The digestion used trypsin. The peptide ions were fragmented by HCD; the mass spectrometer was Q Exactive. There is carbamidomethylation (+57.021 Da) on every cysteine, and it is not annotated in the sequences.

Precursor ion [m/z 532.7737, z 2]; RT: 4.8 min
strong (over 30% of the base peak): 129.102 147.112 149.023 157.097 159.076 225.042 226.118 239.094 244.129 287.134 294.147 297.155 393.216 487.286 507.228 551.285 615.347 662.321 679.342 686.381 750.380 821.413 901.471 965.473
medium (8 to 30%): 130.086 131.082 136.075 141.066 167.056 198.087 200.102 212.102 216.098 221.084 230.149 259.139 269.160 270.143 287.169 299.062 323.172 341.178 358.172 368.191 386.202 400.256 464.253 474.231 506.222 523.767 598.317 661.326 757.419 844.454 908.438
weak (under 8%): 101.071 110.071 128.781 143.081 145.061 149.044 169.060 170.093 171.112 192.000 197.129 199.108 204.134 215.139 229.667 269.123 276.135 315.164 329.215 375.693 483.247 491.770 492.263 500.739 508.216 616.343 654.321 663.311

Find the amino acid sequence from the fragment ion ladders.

The precursor at m/z 532.7737, charge 2+, has a neutral mass of 1063.533 Da.

y ladder (C-terminus first), start = water + proton (19.018):
y1 147.112: +128.094 = K
y2 294.147: +147.035 = M(+15.99)
y3 393.216: +99.069 = V
y4 464.253: +71.037 = A
y5 551.285: +87.032 = S
y6 679.342: +128.057 = Q
y7 750.380: +71.038 = A
y8 821.413: +71.033 = A
y9 908.438: +87.025 = S
y10 965.473: +57.035 = G
Difference between MH+ and the last y ion: 99.07 = V

b ladder, starting at 1.007 for a proton, read from the N-terminus:
b 157.097: +156.090 = a gap (could be R, or G + V, in either order)
b 244.129: +87.032 = S
b 315.164: +71.035 = A
b 386.202: +71.038 = A

Spectrum assigned to VGSAAQSAVM[Oxidation]K (calc. 1063.533 Da).

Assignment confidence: 99%
Matched peaks: [(147.112, "y1"), (294.147, "y2"), (393.216, "y3"), (464.253, "y4"), (551.285, "y5"), (679.342, "y6"), (750.380, "y7"), (375.693, "y7++"), (821.413, "y8"), (908.438, "y9"), (965.473, "y10"), (157.097, "b2"), (244.129, "b3"), (315.164, "b4"), (386.202, "b5"), (130.086, "y1-NH3"), (230.149, "y2-CH4SO"), (276.135, "y2-H2O"), (329.215, "y3-CH4SO"), (400.256, "y4-CH4SO"), (487.286, "y5-CH4SO"), (615.347, "y6-CH4SO"), (661.326, "y6-H2O"), (662.321, "y6-NH3"), (686.381, "y7-CH4SO"), (757.419, "y8-CH4SO"), (844.454, "y9-CH4SO"), (901.471, "y10-CH4SO"), (474.231, "y10-H2O++"), (226.118, "b3-H2O"), (297.155, "b4-H2O"), (368.191, "b5-H2O"), (654.321, "b8-H2O"), (129.102, "a2"), (287.169, "a4"), (523.767, "parent-H2O++"), (131.082, "SA-CO internal"), (141.066, "SA-H2O internal"), (143.081, "AA internal"), (145.061, "GS internal"), (159.076, "SA internal"), (171.112, "AV internal"), (198.087, "QS-H2O internal"), (200.102, "AQ internal"), (216.098, "QS internal"), (269.123, "AQS-H2O internal"), (287.134, "AQS internal"), (358.172, "SAAQ internal"), (101.071, "imm(Q)")]